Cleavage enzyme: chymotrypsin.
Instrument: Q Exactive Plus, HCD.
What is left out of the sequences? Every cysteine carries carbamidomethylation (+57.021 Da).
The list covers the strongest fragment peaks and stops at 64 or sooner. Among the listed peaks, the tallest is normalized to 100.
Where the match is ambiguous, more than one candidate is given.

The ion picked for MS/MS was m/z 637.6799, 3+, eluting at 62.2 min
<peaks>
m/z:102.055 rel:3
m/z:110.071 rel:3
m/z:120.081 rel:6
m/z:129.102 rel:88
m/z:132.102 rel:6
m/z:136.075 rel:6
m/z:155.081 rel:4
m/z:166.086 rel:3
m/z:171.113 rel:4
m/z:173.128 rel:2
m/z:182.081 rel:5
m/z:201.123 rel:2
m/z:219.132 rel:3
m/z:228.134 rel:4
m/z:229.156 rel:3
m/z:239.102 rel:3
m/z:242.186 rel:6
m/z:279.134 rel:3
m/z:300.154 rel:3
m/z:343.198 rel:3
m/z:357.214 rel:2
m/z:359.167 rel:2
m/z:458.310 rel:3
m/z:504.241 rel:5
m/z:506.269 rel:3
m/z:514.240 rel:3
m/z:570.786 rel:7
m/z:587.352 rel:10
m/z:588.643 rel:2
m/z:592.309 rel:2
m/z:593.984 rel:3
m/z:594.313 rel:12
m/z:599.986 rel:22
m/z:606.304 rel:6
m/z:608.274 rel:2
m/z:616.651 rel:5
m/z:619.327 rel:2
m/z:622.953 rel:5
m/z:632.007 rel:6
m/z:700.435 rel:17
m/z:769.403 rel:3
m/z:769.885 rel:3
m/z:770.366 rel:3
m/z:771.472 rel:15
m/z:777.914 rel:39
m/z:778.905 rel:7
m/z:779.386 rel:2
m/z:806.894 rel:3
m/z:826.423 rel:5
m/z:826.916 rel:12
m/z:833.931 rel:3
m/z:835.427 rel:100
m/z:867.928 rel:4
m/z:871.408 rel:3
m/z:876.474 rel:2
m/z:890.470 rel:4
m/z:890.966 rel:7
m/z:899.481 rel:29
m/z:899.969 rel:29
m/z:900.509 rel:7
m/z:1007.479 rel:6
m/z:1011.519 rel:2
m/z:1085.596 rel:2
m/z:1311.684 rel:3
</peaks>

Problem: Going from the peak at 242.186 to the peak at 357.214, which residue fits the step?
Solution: Subtraction gives 115.028, which matches the residue mass of asparagine (N) with deamidation (115.027).

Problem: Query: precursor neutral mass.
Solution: Neutral mass = 3 × (m/z − 1.00728) = 1910.018 Da.

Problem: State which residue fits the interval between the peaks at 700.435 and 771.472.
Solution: Observed difference: 71.037. Matching residue: alanine (A). Residue mass: 71.037.

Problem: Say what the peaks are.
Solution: 835.427 = y15 2+, 777.914 = y14 2+, 899.481 = y16 2+, 599.986 = y16 3+, 700.435 = y6, 771.472 = y7, 826.916 = y15-NH3 2+, 587.352 = y5, 570.786 = b10 2+, 890.966 = y16-NH3 2+, 900.509 = y8, 242.186 = b2, 132.102 = y1, 632.007 = prec-NH3 3+, 606.304 = b11 2+, 826.423 = y15-H2O 2+, 890.470 = b16 2+, 171.113 = internal GL, 458.310 = y4, 102.055 = immonium E, 506.269 = b9 2+, 769.403 = y14-NH3 2+, 1311.684 = y12, 833.931 = b15 2+, 359.167 = internal N[Deamidated]SR, 1011.519 = b9, 1085.596 = y10, 357.214 = b3

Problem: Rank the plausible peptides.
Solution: IKN[Deamidated]SRPEANEALERGLL
Match confidence: 99%